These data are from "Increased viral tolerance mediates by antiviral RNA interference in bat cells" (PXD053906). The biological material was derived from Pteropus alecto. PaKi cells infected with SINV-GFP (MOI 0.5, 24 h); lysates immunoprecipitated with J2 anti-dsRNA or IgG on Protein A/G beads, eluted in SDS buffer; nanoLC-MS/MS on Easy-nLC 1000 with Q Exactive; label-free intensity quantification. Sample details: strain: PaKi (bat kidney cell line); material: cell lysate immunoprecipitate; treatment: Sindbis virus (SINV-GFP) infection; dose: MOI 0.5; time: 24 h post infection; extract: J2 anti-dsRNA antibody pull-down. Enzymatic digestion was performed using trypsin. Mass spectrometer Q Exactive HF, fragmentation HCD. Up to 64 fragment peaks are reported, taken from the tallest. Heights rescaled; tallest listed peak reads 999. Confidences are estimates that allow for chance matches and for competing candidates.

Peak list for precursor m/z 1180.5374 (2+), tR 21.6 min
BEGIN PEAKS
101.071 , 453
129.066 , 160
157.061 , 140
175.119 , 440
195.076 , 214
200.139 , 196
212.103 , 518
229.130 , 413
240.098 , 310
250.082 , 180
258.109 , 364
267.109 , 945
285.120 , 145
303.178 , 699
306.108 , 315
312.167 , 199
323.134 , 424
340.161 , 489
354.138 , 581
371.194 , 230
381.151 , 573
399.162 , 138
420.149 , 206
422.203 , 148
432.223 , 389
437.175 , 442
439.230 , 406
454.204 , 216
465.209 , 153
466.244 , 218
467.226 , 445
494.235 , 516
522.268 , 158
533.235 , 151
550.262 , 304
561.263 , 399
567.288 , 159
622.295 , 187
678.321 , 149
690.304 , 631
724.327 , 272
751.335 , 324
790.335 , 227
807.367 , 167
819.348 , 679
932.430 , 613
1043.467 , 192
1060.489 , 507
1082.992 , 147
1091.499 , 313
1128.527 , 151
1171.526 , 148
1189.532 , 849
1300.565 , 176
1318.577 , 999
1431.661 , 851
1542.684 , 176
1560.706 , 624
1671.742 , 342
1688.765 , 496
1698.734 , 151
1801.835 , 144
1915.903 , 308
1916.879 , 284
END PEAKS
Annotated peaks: y1 +R = 175.119, y3 +GA = 303.178, y4 +E = 432.223, y5 +E = 561.263, y6 +E = 690.304, y7 +E = 819.348, y8 +L = 932.430, y9 +Q = 1060.489, y10 +E = 1189.532, y11 +E = 1318.577, y12 +L = 1431.661, y13 +E = 1560.706, y14 +Q = 1688.765, y15 +I = 1801.835, y16 +N = 1915.903, y2-NH3 = 229.130, y9-NH3 = 1043.467, y13-H2O = 1542.684, y14-NH3 = 1671.742, GA internal = 129.066, QE-H2O internal = 240.098, QE internal = 258.109, IQE internal = 371.194, imm(Q) = 101.071
ID: M[Carbamidomethyl]QQNIQELEEQLEEEEGAR
Confidence: 40%
Runners-up: [Carbamidomethyl]-MQQNIQELEEQLEEEEGAR (10%)